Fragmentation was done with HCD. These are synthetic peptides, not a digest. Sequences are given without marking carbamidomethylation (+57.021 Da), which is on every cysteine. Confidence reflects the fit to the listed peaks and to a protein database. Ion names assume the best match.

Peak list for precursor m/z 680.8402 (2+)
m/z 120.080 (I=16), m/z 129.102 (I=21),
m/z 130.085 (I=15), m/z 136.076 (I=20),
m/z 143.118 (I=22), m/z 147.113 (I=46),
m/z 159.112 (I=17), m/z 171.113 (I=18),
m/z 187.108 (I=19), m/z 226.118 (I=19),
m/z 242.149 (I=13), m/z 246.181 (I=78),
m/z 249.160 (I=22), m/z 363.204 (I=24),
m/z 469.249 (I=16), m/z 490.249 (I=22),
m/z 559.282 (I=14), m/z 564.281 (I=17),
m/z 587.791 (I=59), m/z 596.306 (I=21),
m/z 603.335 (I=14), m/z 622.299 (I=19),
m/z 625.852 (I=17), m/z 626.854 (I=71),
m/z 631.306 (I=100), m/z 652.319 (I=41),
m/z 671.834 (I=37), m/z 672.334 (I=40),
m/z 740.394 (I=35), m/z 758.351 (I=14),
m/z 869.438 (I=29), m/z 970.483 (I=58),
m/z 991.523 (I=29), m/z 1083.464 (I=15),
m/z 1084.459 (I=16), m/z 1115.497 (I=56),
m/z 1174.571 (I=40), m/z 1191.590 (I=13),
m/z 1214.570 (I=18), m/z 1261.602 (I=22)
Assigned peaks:
120.080 → immonium F
129.102 → y1-H2O+
130.085 → y1-NH3+
147.113 → y1+
159.112 → a2+
187.108 → b2+
226.118 → b3-H2O+
246.181 → y2+
490.249 → y4+
559.282 → y9++
587.791 → y10++
603.335 → y5+
622.299 → y11-H2O++
631.306 → y11++
671.834 → precursor-H2O++
672.334 → precursor-NH3++
740.394 → y6+
758.351 → b7+
869.438 → y7+
970.483 → y8+
1115.497 → b10+
1174.571 → y10+
1214.570 → b11+
1261.602 → y11+
Proposed sequence: VSGFTEHIEDVK (almost certain)
Mods: none
Chemical formula: C60H93N15O21
Calculated monoisotopic mass: 1359.6670 Da
Precursor error: -0.9 ppm
Intensity explained: 68%
Stretches of unproven order: E9-D10